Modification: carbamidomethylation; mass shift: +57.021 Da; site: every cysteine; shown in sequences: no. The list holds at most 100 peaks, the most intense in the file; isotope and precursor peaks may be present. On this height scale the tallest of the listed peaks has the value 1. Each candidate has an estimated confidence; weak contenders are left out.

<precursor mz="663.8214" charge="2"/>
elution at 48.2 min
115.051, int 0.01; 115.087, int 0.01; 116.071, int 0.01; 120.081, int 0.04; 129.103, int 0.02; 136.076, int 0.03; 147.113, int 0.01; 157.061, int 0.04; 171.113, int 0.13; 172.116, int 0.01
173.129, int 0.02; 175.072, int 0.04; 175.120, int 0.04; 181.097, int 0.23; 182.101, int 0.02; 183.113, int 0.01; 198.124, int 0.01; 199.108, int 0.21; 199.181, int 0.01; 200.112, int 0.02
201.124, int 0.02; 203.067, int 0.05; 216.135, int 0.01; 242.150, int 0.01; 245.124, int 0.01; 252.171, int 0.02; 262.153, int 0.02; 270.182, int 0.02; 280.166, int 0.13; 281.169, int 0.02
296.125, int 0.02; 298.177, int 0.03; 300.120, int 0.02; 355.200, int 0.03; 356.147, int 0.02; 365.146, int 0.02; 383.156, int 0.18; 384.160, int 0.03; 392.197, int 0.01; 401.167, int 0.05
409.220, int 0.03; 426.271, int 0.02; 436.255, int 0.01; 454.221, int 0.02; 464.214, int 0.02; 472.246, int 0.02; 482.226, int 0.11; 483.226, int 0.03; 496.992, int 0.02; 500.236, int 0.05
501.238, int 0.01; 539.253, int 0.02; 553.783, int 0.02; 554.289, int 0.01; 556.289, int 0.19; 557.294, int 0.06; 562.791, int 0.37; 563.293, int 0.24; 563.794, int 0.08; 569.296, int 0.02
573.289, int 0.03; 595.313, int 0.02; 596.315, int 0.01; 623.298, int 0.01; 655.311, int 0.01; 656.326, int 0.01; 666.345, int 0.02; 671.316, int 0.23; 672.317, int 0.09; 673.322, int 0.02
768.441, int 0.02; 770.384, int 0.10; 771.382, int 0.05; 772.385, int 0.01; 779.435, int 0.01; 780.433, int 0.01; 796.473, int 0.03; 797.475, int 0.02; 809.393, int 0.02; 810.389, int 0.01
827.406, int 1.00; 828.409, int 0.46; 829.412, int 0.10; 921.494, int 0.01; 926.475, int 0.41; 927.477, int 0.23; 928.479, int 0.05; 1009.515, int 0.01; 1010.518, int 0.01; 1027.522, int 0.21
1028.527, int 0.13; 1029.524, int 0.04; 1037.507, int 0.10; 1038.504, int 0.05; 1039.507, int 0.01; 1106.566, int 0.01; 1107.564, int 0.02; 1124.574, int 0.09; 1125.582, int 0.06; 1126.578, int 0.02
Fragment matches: 120.081 [imm(F)], 171.113 [internal PT-CO], 172.116 [internal PT-CO isotope], 173.129 [internal TV-CO], 175.072 [a2], 175.120 [y1], 181.097 [internal PT-H2O], 182.101 [internal PT-H2O isotope], 183.113 [internal TV-H2O], 199.108 [internal PT], 200.112 [internal PT isotope], 201.124 [internal TV], 203.067 [b2], 245.124 [y2-NH3], 262.153 [y2], 280.166 [internal PTV-H2O], 281.169 [internal PTV-H2O isotope], 298.177 [internal PTV], 300.120 [b3], 355.200 [internal PTVG], 383.156 [b4-H2O], 384.160 [b4-H2O isotope], 392.197 [y3-NH3], 401.167 [b4], 409.220 [y3], 482.226 [b5-H2O], 483.226 [b5-H2O isotope], 500.236 [b5], 501.238 [b5 isotope], 553.783 [y10-H2O²⁺], 554.289 [y10-H2O²⁺ isotope], 556.289 [y4], 557.294 [y4 isotope], 562.791 [y10²⁺], 563.293 [y10²⁺ isotope], 563.794 [y10²⁺ 2nd isotope], 569.296 [internal PTVGVD], 655.311 [parent-NH3²⁺], 656.326 [b7], 671.316 [y5], 672.317 [y5 isotope], 673.322 [y5 2nd isotope], 770.384 [y6], 771.382 [y6 isotope], 772.385 [y6 2nd isotope], 809.393 [y7-H2O], 827.406 [y7], 828.409 [y7 isotope], 829.412 [y7 2nd isotope], 926.475 [y8], 927.477 [y8 isotope], 928.479 [y8 2nd isotope], 1009.515 [y9-H2O], 1010.518 [y9-H2O isotope], 1027.522 [y9], 1028.527 [y9 isotope], 1029.524 [y9 2nd isotope], 1106.566 [y10-H2O], 1107.564 [y10-H2O isotope], 1124.574 [y10], 1125.582 [y10 isotope], 1126.578 [y10 2nd isotope]
Best match: SDPTVGVDFFSR (prob. 0.99)
Modifications: none | Calculated monoisotopic mass: 1325.6252 Da | Error: +2.3 ppm | Intensity explained: 88% | Cleavages seen: 10 of 11 | Protein match: Ras-related protein Rab-39B (RAB39B, Q96DA2) | Position in protein: 37-48 | Taxon: Homo sapiens | Precursor neutral mass: 1325.628 Da | Stretches of unproven order: S1-D2

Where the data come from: This sample is of Homo sapiens origin. The spectra were recorded with HCD fragmentation.